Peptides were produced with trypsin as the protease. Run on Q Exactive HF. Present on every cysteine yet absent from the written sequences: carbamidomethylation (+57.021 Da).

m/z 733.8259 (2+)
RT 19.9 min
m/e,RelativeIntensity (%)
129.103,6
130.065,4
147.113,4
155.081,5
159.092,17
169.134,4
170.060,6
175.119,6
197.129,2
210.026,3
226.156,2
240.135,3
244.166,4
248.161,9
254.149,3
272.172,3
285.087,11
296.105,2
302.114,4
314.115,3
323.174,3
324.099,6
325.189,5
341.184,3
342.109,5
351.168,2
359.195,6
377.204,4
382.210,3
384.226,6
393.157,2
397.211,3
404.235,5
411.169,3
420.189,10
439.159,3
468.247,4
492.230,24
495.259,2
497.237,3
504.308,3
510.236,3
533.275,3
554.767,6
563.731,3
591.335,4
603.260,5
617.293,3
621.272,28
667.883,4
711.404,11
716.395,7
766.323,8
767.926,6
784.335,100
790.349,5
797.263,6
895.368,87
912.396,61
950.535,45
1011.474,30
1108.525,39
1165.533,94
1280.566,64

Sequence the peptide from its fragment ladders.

Since the precursor at m/z 733.8259 has charge 2+, its neutral mass is 1465.637 Da.

y ions, from the C-terminus, starting at water plus a proton (19.018):
y1 147.113: +128.095 = K
y2 248.161: +101.048 = T
y3 377.204: +129.043 = E
y4 492.230: +115.026 = D
y5 621.272: +129.042 = E
y6 784.335: +163.063 = Y
y7 912.396: +128.061 = Q
y8 1011.474: +99.078 = V
y9 1108.525: +97.051 = P
y10 1165.533: +57.008 = G
y11 1280.566: +115.033 = D
Interval from the last y ion to the full peptide (MH+): 186.08 = W

The spectrum matches WDGPVQYEDETK, whose calculated mass is 1465.636 Da.

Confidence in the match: secure, 99%
Ion assignments: y1 +K (147.11), y2 +T (248.16), y3 +E (377.20), y4 +D (492.23), y5 +E (621.27), y6 +Y (784.34), y7 +Q (912.40), y8 +V (1011.47), y9 +P (1108.53), y9^2 (554.77), y10 +G (1165.53), y11 +D (1280.57), b2 +WD (302.11), y1-H2O (129.10), y3-H2O (359.20), y5-H2O (603.26), y6-H2O (766.32), y7-NH3 (895.37), internal-GP (155.08), internal-PV-CO (169.13), internal-PV (197.13), internal-GPV (254.15), internal-PVQ (325.19), internal-GPVQ (382.21), internal-PVQYE (617.29), imm. W (159.09)